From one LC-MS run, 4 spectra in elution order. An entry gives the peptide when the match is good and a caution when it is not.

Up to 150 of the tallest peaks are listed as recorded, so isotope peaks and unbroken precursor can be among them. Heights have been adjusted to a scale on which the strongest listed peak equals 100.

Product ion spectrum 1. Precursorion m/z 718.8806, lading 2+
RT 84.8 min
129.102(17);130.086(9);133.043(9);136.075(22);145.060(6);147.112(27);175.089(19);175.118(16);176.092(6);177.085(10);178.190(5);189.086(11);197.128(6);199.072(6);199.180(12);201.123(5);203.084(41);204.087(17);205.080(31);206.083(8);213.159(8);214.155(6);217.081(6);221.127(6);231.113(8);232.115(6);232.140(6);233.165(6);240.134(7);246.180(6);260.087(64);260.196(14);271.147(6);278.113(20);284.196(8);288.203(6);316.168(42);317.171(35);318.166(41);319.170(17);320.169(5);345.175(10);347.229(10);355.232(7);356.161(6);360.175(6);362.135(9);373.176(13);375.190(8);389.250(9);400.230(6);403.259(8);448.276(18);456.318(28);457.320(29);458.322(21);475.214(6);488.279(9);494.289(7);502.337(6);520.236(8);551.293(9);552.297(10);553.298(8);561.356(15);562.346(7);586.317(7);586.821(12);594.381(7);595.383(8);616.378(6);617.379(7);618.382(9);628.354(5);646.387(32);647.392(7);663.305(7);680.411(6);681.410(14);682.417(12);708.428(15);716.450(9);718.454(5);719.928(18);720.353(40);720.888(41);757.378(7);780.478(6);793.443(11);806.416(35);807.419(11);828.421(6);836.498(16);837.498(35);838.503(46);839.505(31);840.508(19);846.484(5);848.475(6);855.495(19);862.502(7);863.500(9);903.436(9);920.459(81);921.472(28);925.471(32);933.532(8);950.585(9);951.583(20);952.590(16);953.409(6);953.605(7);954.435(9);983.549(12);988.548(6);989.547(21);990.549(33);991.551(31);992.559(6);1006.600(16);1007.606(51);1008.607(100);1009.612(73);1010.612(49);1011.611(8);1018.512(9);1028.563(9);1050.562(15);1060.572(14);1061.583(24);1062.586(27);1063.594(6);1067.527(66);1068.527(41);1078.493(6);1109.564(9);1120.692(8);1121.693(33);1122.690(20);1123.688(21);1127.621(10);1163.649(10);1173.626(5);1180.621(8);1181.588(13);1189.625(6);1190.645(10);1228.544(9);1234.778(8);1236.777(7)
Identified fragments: -
Proposed peptide: unidentified

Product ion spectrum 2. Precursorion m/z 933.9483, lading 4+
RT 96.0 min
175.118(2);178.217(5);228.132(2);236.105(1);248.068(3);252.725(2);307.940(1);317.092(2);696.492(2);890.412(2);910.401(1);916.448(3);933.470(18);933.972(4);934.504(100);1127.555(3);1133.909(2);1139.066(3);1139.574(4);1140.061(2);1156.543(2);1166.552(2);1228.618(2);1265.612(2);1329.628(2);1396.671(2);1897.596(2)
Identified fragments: -
Proposed peptide: no peptide assigned

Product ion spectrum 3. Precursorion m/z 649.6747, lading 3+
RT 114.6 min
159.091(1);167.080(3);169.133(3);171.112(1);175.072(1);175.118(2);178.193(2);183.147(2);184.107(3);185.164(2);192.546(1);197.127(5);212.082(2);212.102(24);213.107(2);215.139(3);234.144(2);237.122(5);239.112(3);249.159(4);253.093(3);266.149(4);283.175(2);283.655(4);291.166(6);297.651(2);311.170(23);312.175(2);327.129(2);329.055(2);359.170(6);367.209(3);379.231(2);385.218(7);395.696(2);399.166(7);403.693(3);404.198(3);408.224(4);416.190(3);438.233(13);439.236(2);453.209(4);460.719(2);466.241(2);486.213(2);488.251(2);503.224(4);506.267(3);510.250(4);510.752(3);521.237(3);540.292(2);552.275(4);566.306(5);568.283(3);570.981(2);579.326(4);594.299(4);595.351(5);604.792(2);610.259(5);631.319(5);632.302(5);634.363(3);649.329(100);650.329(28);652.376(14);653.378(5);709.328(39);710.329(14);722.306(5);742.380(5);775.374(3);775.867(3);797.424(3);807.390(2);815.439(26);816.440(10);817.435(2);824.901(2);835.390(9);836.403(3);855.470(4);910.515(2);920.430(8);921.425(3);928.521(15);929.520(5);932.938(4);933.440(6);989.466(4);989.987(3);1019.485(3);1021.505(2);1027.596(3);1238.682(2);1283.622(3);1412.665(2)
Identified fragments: -
Proposed peptide: no reliable match

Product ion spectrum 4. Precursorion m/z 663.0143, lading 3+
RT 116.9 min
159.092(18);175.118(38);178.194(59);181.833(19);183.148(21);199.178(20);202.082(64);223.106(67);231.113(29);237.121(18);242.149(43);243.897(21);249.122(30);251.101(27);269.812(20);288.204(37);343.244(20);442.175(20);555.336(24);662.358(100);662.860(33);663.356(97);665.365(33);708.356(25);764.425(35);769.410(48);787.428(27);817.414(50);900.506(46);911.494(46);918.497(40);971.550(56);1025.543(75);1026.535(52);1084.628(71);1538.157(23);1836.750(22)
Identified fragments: -
Proposed peptide: no reliable match

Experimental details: Source organism: Homo sapiens. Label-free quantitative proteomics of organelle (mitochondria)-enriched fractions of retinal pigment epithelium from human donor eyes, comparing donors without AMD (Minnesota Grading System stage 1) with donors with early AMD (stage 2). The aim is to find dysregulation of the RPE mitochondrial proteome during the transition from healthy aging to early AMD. The sample: material: retinal pigment epithelium, organelle-enriched fraction; clinical group: early AMD (Minnesota Grading System stage 2). Digestion protease: trypsin. Which instrument? Orbitrap Fusion Lumos.